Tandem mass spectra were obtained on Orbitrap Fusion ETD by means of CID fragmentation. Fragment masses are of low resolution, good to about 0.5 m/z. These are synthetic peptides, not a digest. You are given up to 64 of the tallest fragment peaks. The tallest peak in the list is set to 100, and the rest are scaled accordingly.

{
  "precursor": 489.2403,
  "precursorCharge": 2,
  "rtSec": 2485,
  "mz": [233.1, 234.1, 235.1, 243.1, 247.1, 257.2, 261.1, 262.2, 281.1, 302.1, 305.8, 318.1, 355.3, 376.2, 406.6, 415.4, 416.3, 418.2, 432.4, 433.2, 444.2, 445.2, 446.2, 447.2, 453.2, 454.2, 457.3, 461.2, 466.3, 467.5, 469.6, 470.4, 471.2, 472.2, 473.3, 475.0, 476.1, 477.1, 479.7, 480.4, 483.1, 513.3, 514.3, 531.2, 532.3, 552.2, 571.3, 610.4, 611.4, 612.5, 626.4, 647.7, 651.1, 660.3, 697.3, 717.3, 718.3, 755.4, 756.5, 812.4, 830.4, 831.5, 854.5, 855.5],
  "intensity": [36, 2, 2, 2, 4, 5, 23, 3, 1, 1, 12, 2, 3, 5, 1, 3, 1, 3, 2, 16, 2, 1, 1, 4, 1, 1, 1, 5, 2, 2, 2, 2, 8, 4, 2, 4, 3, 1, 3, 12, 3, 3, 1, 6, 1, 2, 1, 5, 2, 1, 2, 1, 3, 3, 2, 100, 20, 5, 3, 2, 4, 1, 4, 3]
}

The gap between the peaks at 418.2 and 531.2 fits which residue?
With a residue mass of 113.1, leucine or isoleucine (L/I) matches the gap of 113.0.

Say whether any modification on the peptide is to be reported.
None.

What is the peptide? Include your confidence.
FLGELHDF, 0.99

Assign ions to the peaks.
418.2 = y3, 531.2 = y4, 660.3 = y5, 717.3 = y6, 830.4 = y7, 261.1 = b2, 447.2 = b4, 513.3 = y4-H2O, 233.1 = a2, 480.4 = p-H2O(2+), 532.3 = y4 13C, 718.3 = y6 13C, 831.5 = y7 13C